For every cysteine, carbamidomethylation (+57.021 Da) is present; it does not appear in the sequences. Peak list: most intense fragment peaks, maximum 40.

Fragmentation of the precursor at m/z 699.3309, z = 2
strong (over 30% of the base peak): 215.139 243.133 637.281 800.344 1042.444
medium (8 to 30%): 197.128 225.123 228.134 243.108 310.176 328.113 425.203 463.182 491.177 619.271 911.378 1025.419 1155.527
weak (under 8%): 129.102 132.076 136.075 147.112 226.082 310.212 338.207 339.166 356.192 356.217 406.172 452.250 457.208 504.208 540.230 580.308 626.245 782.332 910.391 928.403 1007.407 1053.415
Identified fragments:
| m/z | ion |
|---|---|
| 129.10 | y(1)-H2O |
| 136.08 | Imm-Y |
| 147.11 | y(1) |
| 215.14 | a(2) |
| 225.12 | b(2)-H2O |
| 228.13 | internal IN |
| 243.11 | internal NQ |
| 243.13 | b(2) |
| 310.18 | y(2) |
| 328.11 | internal PDD |
| 338.21 | b(3)-H2O |
| 356.19 | internal INQ |
| 356.22 | b(3) |
| 406.17 | internal NQY |
| 425.20 | y(3) |
| 452.25 | b(4)-H2O |
| 491.18 | internal YPDD |
| 504.21 | internal QYPD |
| 540.23 | y(4) |
| 580.31 | b(5)-H2O |
| 619.27 | y(5)-H2O |
| 637.28 | y(5) |
| 782.33 | y(6)-H2O |
| 800.34 | y(6) |
| 910.39 | y(7)-H2O |
| 911.38 | y(7)-NH3 |
| 928.40 | y(7) |
| 1025.42 | y(8)-NH3 |
| 1042.44 | y(8) |
| 1155.53 | y(9) |
What it could be:
1) ELINQYPDDYK: confident
PTMs: none | Elemental formula: C63H92N14O22 | Calculated mass: 1396.6511 Da | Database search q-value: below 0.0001 | Protein's organism: Flavobacterium johnsoniae | Observed mass: 1396.647 Da | Stretches of unproven order: E1-L2

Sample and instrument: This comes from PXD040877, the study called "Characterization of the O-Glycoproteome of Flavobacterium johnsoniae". The sample under study is from Flavobacterium johnsoniae UW101. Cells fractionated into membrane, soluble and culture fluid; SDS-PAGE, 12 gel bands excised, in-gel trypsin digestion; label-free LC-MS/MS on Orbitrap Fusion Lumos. The sample: strain: UW101; extract: SDS-PAGE gel bands, trypsin digest. The sample was digested using trypsin. The instrument in this experiment was Orbitrap Fusion Lumos.